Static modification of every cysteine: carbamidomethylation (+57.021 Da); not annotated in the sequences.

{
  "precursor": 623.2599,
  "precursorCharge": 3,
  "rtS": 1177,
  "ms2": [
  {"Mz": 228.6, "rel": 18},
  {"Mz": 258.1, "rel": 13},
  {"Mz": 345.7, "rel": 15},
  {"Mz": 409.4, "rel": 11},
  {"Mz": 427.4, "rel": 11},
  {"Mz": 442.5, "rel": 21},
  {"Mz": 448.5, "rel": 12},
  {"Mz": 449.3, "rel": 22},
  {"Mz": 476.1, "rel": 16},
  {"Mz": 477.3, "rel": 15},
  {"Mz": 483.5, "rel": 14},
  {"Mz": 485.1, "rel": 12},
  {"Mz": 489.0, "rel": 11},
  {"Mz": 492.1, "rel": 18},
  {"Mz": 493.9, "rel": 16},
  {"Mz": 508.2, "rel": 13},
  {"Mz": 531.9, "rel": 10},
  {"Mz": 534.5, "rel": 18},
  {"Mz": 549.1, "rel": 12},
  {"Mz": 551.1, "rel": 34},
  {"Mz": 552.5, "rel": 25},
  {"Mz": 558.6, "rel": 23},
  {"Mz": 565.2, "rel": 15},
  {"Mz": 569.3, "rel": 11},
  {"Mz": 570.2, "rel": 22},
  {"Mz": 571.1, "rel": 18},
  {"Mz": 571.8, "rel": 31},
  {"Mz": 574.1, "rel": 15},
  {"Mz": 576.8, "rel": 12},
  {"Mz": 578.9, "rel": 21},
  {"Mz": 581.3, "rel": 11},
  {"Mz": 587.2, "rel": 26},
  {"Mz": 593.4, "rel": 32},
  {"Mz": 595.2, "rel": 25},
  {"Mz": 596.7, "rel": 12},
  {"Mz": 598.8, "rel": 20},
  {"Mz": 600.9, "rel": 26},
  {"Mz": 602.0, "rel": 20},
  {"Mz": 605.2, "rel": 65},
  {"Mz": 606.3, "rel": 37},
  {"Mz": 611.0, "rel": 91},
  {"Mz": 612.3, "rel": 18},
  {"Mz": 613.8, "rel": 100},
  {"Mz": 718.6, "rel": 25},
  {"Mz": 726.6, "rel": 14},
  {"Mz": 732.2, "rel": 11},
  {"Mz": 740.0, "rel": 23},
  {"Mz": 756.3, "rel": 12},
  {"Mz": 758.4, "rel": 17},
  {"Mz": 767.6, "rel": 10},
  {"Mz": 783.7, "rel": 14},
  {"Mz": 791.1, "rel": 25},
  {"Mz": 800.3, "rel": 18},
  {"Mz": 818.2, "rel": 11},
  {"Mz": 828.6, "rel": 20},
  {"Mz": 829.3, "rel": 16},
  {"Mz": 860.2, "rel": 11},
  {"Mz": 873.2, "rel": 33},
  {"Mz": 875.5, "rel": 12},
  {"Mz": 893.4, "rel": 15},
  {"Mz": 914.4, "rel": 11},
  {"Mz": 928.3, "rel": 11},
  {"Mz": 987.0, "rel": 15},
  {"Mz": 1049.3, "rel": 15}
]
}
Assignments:
* 485.1 = y8(2+)
* 829.3 = b7
* 551.1 = b10(2+)
* 740.0 = b13(2+)
* 581.3 = b5-H2O
Rank 1: HICGMDDANSTEFDQK
How sure: good
Next best: none found
PTMs: only the fixed ones | Chemical formula: C75H114N22O30S2 | Error: +3.5 ppm | Intensity explained: 7% | Cleavages seen: 4 of 15 | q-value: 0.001 | From protein: CTP synthase (pyrG, B2ULX0) | Organism: Akkermansia muciniphila | Measured neutral mass: 1866.758 Da | Residues the ladder does not order: H1-D7, N9-S10, T11-F13, D14-K16

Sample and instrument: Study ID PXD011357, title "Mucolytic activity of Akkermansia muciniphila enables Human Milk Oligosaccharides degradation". Sample from Akkermansia muciniphila ATCC BAA-835. Recorded for this sample: strain: Muc T (ATCC BAA-835); material: cells; genotype: wild type; medium: basal medium with 0.5% purified mucin; time: 15 h. Protein digestion was performed with trypsin. Instrument used: LTQ Orbitrap. Fragmentation used: CID. The fragment scans are low resolution (about ±0.5 m/z).